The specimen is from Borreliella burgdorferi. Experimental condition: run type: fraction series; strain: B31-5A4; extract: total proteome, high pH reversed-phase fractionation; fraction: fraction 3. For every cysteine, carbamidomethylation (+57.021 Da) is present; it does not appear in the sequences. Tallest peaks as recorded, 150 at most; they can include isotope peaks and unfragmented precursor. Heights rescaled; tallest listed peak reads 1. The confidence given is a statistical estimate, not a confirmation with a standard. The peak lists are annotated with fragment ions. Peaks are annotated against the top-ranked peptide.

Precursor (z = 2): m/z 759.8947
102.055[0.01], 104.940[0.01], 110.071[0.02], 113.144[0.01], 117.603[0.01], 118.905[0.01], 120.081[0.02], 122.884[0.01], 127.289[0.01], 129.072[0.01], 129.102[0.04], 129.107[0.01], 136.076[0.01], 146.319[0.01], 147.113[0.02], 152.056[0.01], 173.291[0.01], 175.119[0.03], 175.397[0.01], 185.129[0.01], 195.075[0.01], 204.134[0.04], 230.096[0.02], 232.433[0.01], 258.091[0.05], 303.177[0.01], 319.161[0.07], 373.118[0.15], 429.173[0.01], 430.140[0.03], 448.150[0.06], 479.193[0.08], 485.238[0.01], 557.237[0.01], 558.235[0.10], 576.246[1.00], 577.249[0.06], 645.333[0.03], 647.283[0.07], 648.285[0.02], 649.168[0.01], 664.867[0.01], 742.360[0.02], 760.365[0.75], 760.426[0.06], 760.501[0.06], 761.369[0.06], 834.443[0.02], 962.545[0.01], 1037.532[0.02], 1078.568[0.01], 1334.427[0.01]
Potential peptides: none found